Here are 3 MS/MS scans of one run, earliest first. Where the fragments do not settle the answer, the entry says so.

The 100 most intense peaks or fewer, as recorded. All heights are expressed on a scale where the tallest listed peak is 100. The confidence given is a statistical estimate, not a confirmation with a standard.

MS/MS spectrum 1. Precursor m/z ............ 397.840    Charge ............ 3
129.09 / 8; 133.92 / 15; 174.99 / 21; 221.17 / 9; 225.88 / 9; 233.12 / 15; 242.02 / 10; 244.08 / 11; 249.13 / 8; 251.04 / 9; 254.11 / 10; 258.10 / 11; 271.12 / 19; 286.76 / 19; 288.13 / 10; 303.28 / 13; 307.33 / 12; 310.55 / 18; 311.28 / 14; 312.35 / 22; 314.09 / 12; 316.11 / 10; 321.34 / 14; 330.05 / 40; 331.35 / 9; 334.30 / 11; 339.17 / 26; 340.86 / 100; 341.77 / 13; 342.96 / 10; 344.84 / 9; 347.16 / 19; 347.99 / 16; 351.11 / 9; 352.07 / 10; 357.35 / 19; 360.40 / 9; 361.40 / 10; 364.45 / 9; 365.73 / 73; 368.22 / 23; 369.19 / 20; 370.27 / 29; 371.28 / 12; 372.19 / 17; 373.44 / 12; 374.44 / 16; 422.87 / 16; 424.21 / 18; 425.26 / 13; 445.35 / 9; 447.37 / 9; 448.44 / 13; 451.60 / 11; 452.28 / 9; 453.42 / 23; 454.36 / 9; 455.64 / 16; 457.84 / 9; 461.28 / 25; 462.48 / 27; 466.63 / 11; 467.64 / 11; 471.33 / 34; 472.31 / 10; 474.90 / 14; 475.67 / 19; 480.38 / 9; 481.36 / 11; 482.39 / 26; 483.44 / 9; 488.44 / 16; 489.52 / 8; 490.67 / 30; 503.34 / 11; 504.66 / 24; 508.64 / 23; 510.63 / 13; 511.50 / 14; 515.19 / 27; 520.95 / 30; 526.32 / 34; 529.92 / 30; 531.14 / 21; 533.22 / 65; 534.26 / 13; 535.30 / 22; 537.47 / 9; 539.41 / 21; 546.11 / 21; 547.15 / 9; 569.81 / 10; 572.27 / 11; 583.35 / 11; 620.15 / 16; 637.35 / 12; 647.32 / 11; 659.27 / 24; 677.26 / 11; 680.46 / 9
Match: NRDEGSYHVD (prob. 99%)
Elemental formula: C48H70N16O20; Cleavages seen: 8 of 9; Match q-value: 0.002; Observed mass: 1190.498 Da
Peak labels:
133.92 → y1
233.12 → y2
271.12 → b2
286.76 → b5++
330.05 → b6++
339.17 → y6++
370.27 → y3
461.28 → y8++
471.33 → b8-H2O++
480.38 → b8++
515.19 → b4 or y4-H2O
520.95 → b9-H2O++
529.92 → b9++
533.22 → y4
534.26 → y4 iso1
539.41 → y9++
572.27 → b5
659.27 → b6
677.26 → y6

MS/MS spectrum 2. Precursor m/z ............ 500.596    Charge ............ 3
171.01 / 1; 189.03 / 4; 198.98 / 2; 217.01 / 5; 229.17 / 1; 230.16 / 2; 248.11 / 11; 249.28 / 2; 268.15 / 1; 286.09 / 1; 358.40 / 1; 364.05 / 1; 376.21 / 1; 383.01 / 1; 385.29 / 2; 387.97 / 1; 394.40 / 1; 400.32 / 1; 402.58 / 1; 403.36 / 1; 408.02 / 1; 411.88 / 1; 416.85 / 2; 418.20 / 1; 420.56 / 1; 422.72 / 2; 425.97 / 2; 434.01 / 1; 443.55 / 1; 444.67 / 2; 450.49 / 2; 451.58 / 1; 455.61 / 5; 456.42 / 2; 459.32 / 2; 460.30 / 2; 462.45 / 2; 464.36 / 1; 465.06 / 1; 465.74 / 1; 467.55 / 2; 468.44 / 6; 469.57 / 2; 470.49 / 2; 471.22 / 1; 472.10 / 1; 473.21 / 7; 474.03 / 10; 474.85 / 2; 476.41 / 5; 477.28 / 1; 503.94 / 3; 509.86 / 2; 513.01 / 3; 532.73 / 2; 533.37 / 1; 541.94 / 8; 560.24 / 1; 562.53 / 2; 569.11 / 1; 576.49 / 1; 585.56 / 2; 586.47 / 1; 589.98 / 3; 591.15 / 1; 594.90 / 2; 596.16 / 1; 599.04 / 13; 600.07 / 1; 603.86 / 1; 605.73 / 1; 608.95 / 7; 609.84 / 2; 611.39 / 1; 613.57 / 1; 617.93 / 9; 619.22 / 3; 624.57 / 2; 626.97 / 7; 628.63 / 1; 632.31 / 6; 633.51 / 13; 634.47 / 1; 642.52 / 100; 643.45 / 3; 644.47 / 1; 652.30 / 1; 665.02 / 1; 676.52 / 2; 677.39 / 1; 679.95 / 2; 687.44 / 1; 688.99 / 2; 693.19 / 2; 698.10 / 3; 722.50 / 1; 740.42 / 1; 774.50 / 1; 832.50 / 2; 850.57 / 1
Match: DTSNLHTVK[+27.9949]IDTK (prob. 70%) or DTSNLHT[+27.9949]VKIDTK (prob. 15%)
Observed mass: 1498.766 Da
Peak labels for the first candidate:
189.03 → a2
217.01 → b2
248.11 → y2
416.85 → y7++
462.45 → y12+++
541.94 → y9++
599.04 → y10++
617.93 → b11-H2O++
626.97 → b11++
632.31 → y5
633.51 → y11-H2O++
642.52 → y11++

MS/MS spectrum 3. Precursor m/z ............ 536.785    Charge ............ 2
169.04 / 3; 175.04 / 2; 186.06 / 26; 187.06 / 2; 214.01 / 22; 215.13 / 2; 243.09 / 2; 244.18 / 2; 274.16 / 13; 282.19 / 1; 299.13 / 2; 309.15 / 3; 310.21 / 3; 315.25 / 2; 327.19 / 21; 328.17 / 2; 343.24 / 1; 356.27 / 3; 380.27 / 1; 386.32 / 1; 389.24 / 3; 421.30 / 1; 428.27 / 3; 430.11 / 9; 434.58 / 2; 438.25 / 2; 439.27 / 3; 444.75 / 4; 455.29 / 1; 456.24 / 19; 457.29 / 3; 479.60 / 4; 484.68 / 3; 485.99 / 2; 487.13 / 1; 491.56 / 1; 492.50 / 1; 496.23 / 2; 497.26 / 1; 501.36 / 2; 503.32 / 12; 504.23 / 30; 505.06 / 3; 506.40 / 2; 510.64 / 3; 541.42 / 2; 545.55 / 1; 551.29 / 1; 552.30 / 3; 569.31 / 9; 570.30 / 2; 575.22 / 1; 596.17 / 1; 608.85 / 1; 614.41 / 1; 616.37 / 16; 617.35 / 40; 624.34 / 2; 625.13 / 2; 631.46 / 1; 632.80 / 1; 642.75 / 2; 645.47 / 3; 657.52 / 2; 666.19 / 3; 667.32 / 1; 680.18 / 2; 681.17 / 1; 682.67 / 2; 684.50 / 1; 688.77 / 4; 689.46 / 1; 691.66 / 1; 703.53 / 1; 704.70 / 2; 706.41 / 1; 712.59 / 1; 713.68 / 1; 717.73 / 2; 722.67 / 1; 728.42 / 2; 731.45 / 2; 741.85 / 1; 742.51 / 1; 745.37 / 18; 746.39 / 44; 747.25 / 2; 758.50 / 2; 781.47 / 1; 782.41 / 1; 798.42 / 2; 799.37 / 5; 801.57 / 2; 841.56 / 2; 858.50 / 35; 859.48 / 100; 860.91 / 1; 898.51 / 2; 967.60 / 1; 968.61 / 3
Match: NVLELN[+0.9840]DVR (prob. 99%)
Elemental formula: C45H77N13O17; Cleavages seen: 6 of 8; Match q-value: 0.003; Observed mass: 1071.555 Da
Peak labels:
186.06 → a2
214.01 → b2
274.16 → y2
310.21 → b3-NH3
327.19 → b3
389.24 → y3
428.27 → a4
430.11 → y7++
438.25 → b4-H2O
439.27 → b4-NH3
456.24 → b4
457.29 → b4 iso1
504.23 → y4
505.06 → y4 iso1
552.30 → b5-NH3
569.31 → b5
570.30 → b5 iso1
617.35 → y5
728.42 → y6-H2O
746.39 → y6
747.25 → y6 iso1
799.37 → b7
859.48 → y7

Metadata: Organisms in this study: Mus musculus and Rattus norvegicus. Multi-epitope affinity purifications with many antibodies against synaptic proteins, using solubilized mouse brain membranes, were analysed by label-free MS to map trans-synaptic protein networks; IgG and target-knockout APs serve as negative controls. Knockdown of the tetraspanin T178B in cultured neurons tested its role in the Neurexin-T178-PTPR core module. Sample conditions: material: brain membrane fraction; treatment: affinity purification with anti-NRX1-3; method: Orbitrap Elite, CID top10. Proteins were subjected to digestion with trypsin. Spectra were acquired by CID fragmentation. Fragment tolerance: 0.5 m/z.